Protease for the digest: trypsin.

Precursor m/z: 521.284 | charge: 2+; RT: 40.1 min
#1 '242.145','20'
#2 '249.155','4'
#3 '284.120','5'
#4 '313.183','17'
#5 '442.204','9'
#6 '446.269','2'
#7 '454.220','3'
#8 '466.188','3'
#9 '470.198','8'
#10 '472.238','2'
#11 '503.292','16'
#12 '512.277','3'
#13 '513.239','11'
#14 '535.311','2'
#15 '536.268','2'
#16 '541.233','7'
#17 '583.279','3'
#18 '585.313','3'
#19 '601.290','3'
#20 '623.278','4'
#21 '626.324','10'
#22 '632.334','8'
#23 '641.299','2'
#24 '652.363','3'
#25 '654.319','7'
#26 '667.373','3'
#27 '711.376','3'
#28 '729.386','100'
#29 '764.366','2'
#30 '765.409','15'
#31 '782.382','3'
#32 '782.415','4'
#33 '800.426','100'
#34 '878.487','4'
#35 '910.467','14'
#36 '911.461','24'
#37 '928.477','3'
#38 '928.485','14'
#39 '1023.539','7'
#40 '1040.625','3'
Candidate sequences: {"IQAPEGWLK": 0.99}
Modifications: none | Elemental formula: C49H76N12O13 | Calculated mass: 1040.5655 Da | Bond coverage: 7 of 8 | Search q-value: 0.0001 | Observed mass: 1040.553 Da
Fragment assignments:
- y6, 729.39
- y7, 800.43
- y8-17, 911.46
- b2, 242.15
- b3, 313.18
- y4, 503.29
- y8-18, 910.47
- y8, 928.49
- y5, 632.33
- int. PEGW, 470.20
- int. PEG, 284.12
- y7-18, 782.42
- y6-18, 711.38
- int. PEGWL, 583.28
- precursor-18^2, 512.28
- b7, 782.38
- y3, 446.27
- b7-18, 764.37